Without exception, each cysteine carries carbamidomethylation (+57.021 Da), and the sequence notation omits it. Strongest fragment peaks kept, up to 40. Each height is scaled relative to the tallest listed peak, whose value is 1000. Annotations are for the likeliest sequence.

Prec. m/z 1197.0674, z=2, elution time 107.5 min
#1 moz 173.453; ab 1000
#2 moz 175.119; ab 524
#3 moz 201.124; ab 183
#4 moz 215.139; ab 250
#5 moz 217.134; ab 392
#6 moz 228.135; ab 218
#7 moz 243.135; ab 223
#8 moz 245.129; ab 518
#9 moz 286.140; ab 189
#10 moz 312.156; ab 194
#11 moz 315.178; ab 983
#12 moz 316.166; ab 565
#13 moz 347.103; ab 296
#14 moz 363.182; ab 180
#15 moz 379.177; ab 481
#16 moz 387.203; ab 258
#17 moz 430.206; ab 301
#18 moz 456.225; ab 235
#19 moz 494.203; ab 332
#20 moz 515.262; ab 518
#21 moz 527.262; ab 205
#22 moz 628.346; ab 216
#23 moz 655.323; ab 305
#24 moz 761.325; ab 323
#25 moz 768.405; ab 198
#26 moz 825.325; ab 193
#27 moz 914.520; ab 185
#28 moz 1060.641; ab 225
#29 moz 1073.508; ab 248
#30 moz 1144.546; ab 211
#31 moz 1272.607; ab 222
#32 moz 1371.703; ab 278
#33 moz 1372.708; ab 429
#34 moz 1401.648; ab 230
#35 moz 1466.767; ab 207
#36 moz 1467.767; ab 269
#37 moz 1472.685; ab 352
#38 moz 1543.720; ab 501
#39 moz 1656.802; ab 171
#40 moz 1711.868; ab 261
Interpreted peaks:
ion	m/z
y3-CH4SO	315.178
int. PFA	316.166
y1	175.119
int. PFAAQ	515.262
y15-CH4SO	1543.720
y3	379.177
y14-CH4SO	1472.685
y4	494.203
y7-CH4SO	761.325
b7-H2O	655.323
y4-CH4SO	430.206
int. PFAA	387.203
y10-CH4SO	1073.508
b5-H2O	456.225
y13-CH4SO	1401.648
y12-CH4SO	1272.607
a3	228.135
int. PFAAQI	628.346
y11-CH4SO	1144.546
b6-H2O	527.262
b8-H2O	768.405
y7	825.325
y16-CH4SO	1656.802
Leading candidate: GTPFAAQIAAEQAAQIAMEN[+0.9840]GM[+15.9949]R (confidence 55%); else GTPFAAQIAAEQAAQIAM[+15.9949]EN[+0.9840]GMR (confidence 5%)
The peaks do not settle the modification site.
Neutral mass: 2392.120 Da

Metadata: Species: Fusobacterium nucleatum subsp. nucleatum ATCC 23726. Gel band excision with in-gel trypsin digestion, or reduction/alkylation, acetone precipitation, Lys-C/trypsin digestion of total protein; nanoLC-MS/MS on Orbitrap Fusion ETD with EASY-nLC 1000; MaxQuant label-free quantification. Experimental condition: strain: ATCC 23726; material: cells; genome: NZ_CP028109.1. Proteins were cut into peptides with trypsin. Instrument and fragmentation method: Orbitrap Fusion, HCD.